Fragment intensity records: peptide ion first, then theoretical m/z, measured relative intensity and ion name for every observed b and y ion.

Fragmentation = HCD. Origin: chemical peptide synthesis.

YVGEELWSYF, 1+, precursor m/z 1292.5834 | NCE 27
1. 691.330/100 "b6"
2. 877.409/93 "b7"
3. 964.441/65 "b8"
4. 578.246/45 "b5"
5. 329.150/28 "y2"
6. 602.261/28 "y4"
7. 449.203/23 "b4"
8. 263.139/16 "b2"
9. 416.182/12 "y3"
10. 1127.504/12 "b9"
11. 715.345/11 "y5"
12. 844.388/10 "y6"

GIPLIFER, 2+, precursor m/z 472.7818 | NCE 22
1. 387.729/100 "y6^2"
2. 774.451/11 "y6"
3. 564.314/6 "y4"
4. 171.113/3 "b2"
5. 451.230/3 "y3"
6. 677.398/2 "y5"

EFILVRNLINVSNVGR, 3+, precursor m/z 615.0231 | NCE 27
1. 745.395/100 "y7"
2. 727.434/74 "y13^2"
3. 783.976/63 "y14^2"
4. 532.284/59 "y5"
5. 670.891/40 "y12^2"
6. 621.357/25 "y11^2"
7. 631.352/24 "y6"
8. 277.118/23 "b2"
9. 985.583/16 "b8"
10. 445.252/12 "y4"
11. 858.479/11 "y8"
12. 493.295/10 "b8^2"
13. 390.202/7 "b3"
14. 872.499/7 "b7"
15. 1098.667/7 "b9"
16. 606.859/5 "b10^2"
17. 373.201/4 "y7^2"
18. 175.119/3 "y1"
19. 232.140/3 "y2"
20. 316.180/3 "y6^2"
21. 436.753/3 "b7^2"
22. 857.510/3 "y15^2"
23. 1212.710/3 "b10"
24. 331.209/2 "y3"
25. 503.286/2 "b4"
26. 549.837/2 "b9^2"
27. 656.393/2 "b11^2"
28. 758.456/2 "b6"
29. 429.743/1 "y8^2"
30. 486.285/1 "y9^2"

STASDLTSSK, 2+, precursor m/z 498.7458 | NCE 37
1. 808.405/100 "y8"
2. 737.368/92 "y7"
3. 321.177/79 "y3"
4. 422.225/72 "y4"
5. 189.087/55 "b2"
6. 535.309/47 "y5"
7. 650.336/36 "y6"
8. 147.113/31 "y1"
9. 234.145/29 "y2"
10. 260.124/6 "b3"
11. 575.267/4 "b6"

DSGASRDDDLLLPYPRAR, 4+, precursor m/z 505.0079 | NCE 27
1. 605.655/100 "y16^3"
2. 380.217/21 "y6^2"
3. 493.301/18 "y8^2"
4. 562.969/18 "y14^3"
5. 586.648/16 "y15^3"
6. 436.759/14 "y7^2"
7. 203.066/10 "b2"
8. 634.666/7 "y17^3"
9. 549.843/6 "y9^2"
10. 607.356/3 "y10^2"
11. 919.339/3 "b9"
12. 260.088/2 "b3"
13. 759.426/2 "y6"
14. 1032.423/2 "b10"
15. 331.125/1 "b4"
16. 533.958/1 "y13^3"
17. 804.312/1 "b8"

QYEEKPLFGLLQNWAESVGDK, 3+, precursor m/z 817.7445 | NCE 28
1. 1005.464/100 "y9"
2. 705.341/93 "y7"
3. 1133.522/72 "y10"
4. 891.421/54 "y8"
5. 319.161/52 "y3"
6. 505.262/43 "y5"
7. 634.304/42 "y6"
8. 1246.606/30 "y11"
9. 292.129/16 "b2"
10. 1080.552/16 "y19^2"
11. 418.230/15 "y4"
12. 147.113/14 "y1"
13. 603.314/14 "b10^2"
14. 1205.620/14 "b10"
15. 1318.704/14 "b11"
16. 1416.712/13 "y13"
17. 1035.515/12 "b8"
18. 262.140/11 "y2"
19. 887.462/11 "y16^2"
20. 546.772/10 "b9^2"
21. 567.265/10 "y10^2"
22. 1017.502/9 "b17^2"

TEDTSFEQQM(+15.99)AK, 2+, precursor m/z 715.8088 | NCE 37
1. 231.098/100 "b2"
2. 346.124/57 "b3"
3. 365.185/45 "y3"
4. 750.345/33 "y6"
5. 897.413/26 "y7"
6. 621.302/23 "y5"
7. 984.445/23 "y8"
8. 493.244/20 "y4"
9. 218.150/18 "y2"
10. 147.113/16 "y1"
11. 1200.520/11 "y10"
12. 447.172/10 "b4"
13. 1085.493/9 "y9"
14. 534.204/5 "b5"

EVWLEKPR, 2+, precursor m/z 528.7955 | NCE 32
1. 529.309/100 "y4"
2. 828.473/80 "y6"
3. 414.740/76 "y6^2"
4. 642.393/76 "y5"
5. 272.172/33 "y2"
6. 400.267/33 "y3"
7. 229.118/14 "b2"
8. 464.274/11 "y7^2"
9. 415.198/9 "b3"
10. 321.700/8 "y5^2"
11. 175.119/4 "y1"
12. 528.282/4 "b4"
13. 927.541/2 "y7"